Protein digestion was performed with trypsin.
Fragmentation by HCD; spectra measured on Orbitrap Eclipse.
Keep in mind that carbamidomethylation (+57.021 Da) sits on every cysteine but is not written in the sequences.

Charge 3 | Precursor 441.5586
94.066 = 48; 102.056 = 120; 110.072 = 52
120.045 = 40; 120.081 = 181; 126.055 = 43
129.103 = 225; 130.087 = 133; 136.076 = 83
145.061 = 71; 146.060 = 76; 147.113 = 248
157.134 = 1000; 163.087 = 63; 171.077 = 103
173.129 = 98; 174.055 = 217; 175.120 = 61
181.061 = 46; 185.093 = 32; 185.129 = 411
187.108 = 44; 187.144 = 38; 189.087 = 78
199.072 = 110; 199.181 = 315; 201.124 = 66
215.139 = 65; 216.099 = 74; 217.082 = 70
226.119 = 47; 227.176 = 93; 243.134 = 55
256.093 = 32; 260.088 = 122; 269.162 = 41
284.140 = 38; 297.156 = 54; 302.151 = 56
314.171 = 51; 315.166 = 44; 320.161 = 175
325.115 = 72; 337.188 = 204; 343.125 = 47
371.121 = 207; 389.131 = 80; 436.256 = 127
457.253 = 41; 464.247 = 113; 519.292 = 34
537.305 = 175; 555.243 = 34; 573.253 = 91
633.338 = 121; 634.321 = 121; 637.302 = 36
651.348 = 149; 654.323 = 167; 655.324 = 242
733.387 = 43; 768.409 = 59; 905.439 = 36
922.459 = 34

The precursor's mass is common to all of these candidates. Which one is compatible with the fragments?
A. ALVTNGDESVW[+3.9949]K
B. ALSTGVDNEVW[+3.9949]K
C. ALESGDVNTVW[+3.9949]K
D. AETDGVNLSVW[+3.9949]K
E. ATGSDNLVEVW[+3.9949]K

ALESGDVNTVW[+3.9949]K, labeled C.

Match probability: 90%
Fragment annotation:
157.134 → a2
185.129 → b2
147.113 → y1
129.103 → y1-H2O
337.188 → y2
320.161 → y2-NH3
537.305 → y4
651.348 → y5
130.087 → y1-NH3
436.256 → y3
260.088 → int(SGD)
633.338 → y5-H2O
634.321 → y5-NH3
102.056 → immonium E
199.072 → int(ES-H2O)
173.129 → int(TV-CO)
573.253 → b6
389.131 → int(ESGD)
189.087 → int(ES-CO)
216.099 → int(NT)
145.061 → int(SG)
217.082 → int(ES)
201.124 → int(TV)
215.139 → int(LE-CO)
243.134 → int(LE)
297.156 → int(VNT-H2O)
314.171 → b3
315.166 → int(VNT)
733.387 → y6-NH3
905.439 → y8-NH3
519.292 → y4-H2O
555.243 → b6-H2O
922.459 → y8